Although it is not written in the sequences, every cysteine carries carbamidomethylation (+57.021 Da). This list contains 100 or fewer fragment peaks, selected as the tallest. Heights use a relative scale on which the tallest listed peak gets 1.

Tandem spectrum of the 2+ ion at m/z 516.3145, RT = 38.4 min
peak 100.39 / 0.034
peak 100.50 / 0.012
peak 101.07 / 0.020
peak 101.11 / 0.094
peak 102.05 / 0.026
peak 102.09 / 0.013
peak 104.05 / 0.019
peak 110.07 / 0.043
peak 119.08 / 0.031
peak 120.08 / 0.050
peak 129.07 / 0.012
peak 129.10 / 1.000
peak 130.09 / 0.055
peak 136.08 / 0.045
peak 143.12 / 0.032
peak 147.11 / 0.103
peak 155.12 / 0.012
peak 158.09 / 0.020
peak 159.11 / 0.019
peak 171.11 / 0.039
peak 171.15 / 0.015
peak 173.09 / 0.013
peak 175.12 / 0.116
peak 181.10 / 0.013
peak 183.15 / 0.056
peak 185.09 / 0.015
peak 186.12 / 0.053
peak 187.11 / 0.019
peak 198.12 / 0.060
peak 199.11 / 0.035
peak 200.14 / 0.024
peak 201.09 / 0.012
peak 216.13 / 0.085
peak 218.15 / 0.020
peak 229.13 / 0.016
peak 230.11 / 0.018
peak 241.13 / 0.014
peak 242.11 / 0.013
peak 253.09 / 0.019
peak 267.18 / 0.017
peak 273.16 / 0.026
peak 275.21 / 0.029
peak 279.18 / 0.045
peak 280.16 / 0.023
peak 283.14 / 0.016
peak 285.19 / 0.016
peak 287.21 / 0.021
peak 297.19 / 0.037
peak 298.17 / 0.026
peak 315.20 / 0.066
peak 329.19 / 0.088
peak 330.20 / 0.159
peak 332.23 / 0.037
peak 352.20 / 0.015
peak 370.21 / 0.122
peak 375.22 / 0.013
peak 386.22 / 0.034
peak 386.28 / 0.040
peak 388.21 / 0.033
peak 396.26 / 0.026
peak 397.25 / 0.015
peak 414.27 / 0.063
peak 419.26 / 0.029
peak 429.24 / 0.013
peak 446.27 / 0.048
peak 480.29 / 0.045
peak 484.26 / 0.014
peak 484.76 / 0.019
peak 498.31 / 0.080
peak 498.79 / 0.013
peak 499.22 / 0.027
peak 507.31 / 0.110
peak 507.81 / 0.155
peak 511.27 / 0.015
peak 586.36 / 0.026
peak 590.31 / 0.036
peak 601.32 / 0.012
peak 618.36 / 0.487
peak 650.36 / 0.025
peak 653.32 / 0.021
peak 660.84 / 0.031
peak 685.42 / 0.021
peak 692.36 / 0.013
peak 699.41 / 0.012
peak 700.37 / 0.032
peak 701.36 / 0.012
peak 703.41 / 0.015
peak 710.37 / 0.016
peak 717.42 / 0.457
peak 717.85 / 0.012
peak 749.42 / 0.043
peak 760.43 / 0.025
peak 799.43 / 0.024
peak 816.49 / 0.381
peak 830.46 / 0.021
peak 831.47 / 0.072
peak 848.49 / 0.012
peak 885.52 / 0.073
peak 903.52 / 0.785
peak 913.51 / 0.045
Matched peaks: 101.11: a1; 158.09: y1-17; 159.11: internal SV-28; 173.09: internal TA; 175.12: y1; 187.11: internal SV; 198.12: b2-18; 199.11: b2-17; 216.13: b2; 229.13: y2-17; 287.21: a3; 297.19: b3-18; 298.17: b3-17; 315.20: b3; 386.28: a4; 396.26: b4-18; 414.27: b4; 429.24: y4-17; 446.27: y4; 507.31: precursor-18(2+); 507.81: precursor-17(2+); 586.36: b6; 601.32: y6-17; 618.36: y6; 699.41: y7-18; 717.42: y7; 816.49: y8; 885.52: y9-18; 903.52: y9
Likeliest peptide: KSVVTASIAR
Chance of being right: 0.99
Monoisotopic mass: 1030.6135 Da
Error: +0.9 ppm
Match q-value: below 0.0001
Precursor neutral mass: 1030.614 Da

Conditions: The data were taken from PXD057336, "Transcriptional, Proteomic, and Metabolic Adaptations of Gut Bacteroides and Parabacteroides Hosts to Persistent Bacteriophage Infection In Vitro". Digestion enzyme: trypsin. MS2 spectra: HCD, acquired on Orbitrap Exploris 480.